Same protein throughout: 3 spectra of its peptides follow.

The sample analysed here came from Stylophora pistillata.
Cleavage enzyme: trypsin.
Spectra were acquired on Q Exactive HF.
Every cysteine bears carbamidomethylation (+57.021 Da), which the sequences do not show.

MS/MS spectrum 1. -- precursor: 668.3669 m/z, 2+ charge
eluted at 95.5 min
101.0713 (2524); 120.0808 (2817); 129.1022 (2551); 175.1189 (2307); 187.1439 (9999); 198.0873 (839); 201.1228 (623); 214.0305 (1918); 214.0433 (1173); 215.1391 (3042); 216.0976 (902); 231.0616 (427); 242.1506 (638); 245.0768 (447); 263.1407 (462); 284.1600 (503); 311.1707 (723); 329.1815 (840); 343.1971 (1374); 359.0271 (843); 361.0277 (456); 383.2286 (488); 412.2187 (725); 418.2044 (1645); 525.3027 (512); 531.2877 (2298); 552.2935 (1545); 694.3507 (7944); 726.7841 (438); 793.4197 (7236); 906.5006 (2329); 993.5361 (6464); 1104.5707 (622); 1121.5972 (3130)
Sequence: TLQSLVYINER (prob. 0.99)
What each peak is:
| m/z | ion |
|---|---|
| 187.1439 | a2 |
| 694.3507 | y5 |
| 793.4197 | y6 |
| 993.5361 | y8 |
| 1121.5972 | y9 |
| 215.1391 | b2 |
| 101.0713 | imm(Q) |
| 906.5006 | y7 |
| 175.1189 | y1 |
| 531.2877 | y4 |
| 418.2044 | y3 |
| 552.2935 | y9-H2O²⁺ |
| 343.1971 | b3 |
| 216.0976 | int QS |
| 329.1815 | int LQS |
| 198.0873 | int QS-H2O |
| 412.2187 | b4-H2O |
| 311.1707 | int LQS-H2O |
| 242.1506 | int LQ |
| 201.1228 | int SL |
| 1104.5707 | y9-NH3 |
| 525.3027 | b5-H2O |
| 263.1407 | int VY |

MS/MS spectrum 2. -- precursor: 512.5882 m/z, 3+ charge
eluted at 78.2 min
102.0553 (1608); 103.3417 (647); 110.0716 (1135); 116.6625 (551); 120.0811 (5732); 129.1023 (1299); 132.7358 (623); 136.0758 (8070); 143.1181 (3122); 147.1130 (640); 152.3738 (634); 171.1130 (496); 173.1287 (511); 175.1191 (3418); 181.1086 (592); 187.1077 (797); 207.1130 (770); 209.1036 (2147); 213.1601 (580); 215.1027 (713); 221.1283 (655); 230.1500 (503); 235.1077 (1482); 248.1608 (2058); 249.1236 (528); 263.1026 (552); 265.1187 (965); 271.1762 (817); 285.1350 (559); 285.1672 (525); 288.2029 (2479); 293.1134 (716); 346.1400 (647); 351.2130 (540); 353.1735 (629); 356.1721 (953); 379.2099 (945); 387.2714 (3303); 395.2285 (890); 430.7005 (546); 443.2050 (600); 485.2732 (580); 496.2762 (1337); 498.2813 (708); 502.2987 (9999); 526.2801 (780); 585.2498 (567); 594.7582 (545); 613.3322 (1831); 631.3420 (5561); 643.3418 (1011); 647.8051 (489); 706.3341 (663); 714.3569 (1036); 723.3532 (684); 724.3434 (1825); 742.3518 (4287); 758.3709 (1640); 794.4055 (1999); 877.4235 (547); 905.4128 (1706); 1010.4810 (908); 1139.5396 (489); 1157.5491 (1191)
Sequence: GIAHFSEYEDVLR (prob. 0.99)
What each peak is:
| m/z | ion |
|---|---|
| 502.2987 | y4 |
| 136.0758 | imm(Y) |
| 120.0811 | imm(F) |
| 631.3420 | y5 |
| 742.3518 | b7 |
| 175.1191 | y1 |
| 387.2714 | y3 |
| 143.1181 | a2 |
| 288.2029 | y2 |
| 209.1036 | int AH |
| 794.4055 | y6 |
| 613.3322 | y5-H2O |
| 724.3434 | b7-H2O |
| 905.4128 | b8 |
| 102.0553 | imm(E) |
| 235.1077 | int FS |
| 1157.5491 | y9 |
| 110.0716 | imm(H) |
| 714.3569 | a7 |
| 265.1187 | int EY-CO |
| 356.1721 | int AHF |
| 379.2099 | b4 |
| 1010.4810 | y8 |
| 271.1762 | y2-NH3 |
| 187.1077 | int DV-CO |
| 526.2801 | b5 |
| 207.1130 | int FS-CO |
| 293.1134 | int EY |
| 215.1027 | int DV |
| 498.2813 | a5 |
| 443.2050 | int AHFS |
| 181.1086 | int AH-CO |
| 213.1601 | int VL |
| 485.2732 | y4-NH3 |
| 285.1350 | int HF |
| 877.4235 | a8 |
| 351.2130 | a4 |
| 171.1130 | b2 |
| 647.8051 | y10²⁺ |
| 1139.5396 | y9-H2O |

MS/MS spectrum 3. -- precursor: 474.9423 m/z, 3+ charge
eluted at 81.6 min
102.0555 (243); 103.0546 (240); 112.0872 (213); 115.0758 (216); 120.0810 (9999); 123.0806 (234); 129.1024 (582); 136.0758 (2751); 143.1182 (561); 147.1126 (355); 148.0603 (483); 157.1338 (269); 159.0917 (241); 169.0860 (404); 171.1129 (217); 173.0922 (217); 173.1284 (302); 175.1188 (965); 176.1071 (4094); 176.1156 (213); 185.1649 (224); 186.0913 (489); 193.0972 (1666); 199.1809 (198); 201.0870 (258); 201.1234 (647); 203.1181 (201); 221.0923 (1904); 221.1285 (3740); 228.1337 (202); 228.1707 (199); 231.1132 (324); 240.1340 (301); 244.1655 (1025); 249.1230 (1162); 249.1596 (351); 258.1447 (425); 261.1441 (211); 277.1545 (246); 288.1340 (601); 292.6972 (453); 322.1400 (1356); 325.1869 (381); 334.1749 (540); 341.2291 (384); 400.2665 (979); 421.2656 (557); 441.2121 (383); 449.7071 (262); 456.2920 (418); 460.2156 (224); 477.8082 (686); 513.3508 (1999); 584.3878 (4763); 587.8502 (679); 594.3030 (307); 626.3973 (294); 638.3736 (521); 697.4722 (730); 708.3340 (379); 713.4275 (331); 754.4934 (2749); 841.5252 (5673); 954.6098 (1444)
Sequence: FTGYLSGLAIRPK (prob. 0.99)
What each peak is:
| m/z | ion |
|---|---|
| 120.0810 | imm(F) |
| 841.5252 | y8 |
| 584.3878 | y5 |
| 221.1285 | a2 |
| 136.0758 | imm(Y) |
| 754.4934 | y7 |
| 513.3508 | y4 |
| 221.0923 | int GY |
| 193.0972 | int GY-CO |
| 954.6098 | y9 |
| 322.1400 | int TGY |
| 249.1230 | b2 |
| 244.1655 | y2 |
| 400.2665 | y3 |
| 697.4722 | y6 |
| 477.8082 | y9²⁺ |
| 587.8502 | y11²⁺ |
| 201.1234 | int LS |
| 288.1340 | b3-H2O |
| 129.1024 | y1-H2O |
| 143.1182 | int GL-CO |
| 421.2656 | y8²⁺ |
| 334.1749 | int GYL |
| 638.3736 | y12²⁺ |
| 292.6972 | y5²⁺ |
| 258.1447 | int LSG |
| 341.2291 | int AIR |
| 708.3340 | b7-H2O |
| 147.1126 | y1 |
| 249.1596 | int YL-CO |
| 231.1132 | b2-H2O |
| 173.1284 | int LS-CO |
| 240.1340 | int LSG-H2O |
| 277.1545 | int YL |
| 171.1129 | int GL |
| 112.0872 | imm(R-NH3) |

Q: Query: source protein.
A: Calsyntenin-2 (CLSTN2, A0A2B4S5H8).

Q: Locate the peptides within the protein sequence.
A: FTGYLSGLAIRPK (590-602), TLQSLVYINER (654-664), GIAHFSEYEDVLR (798-810).

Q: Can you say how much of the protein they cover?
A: The covered part amounts to 37 of 993 residues (4%).